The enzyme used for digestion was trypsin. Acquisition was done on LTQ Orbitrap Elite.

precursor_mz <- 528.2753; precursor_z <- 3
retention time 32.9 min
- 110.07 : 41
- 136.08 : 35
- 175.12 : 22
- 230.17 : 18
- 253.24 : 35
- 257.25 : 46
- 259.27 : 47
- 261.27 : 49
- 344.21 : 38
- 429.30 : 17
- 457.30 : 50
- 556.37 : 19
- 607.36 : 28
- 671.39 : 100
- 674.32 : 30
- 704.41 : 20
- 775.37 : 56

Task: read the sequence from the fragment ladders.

Given a precursor m/z of 528.2753 and a charge of 3+, the neutral mass equals 1581.804 Da.

y series, read from the C-terminus, beginning at water plus a proton (19.018):
y1 175.12: +156.10 = R
y ion 674.32: +499.20 = an open gap
y ion 775.37: +101.05 = T
Remainder from the last y ion to MH+: 807.44 = an open gap

b series read N-terminus first; origin at a proton (1.007):
b1 344.21: +343.20 = N with the terminal +229.16
b2 457.30: +113.09 = L/I
b3 556.37: +99.07 = V
b4 671.39: +115.02 = D

b 671.39 plus y 775.37 differs from the neutral mass plus two protons by 137.06 = H

These steps get as far as [TMT6plex]-NLVDHT{499.20}R, leaving the gaps open. Read L as L or I.

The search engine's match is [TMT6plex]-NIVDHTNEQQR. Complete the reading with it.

499.20 Da is NEQQ, whose residues add up to 499.203.
The whole peptide comes to 1581.806 Da, against 1581.804 measured.

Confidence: 0.99
Fragment annotation: 110.07 imm. H; 175.12 y1; 230.17 whole tag; 344.21 b1; 429.30 a2; 457.30 b2; 556.37 b3; 671.39 b4; 674.32 y5; 775.37 y6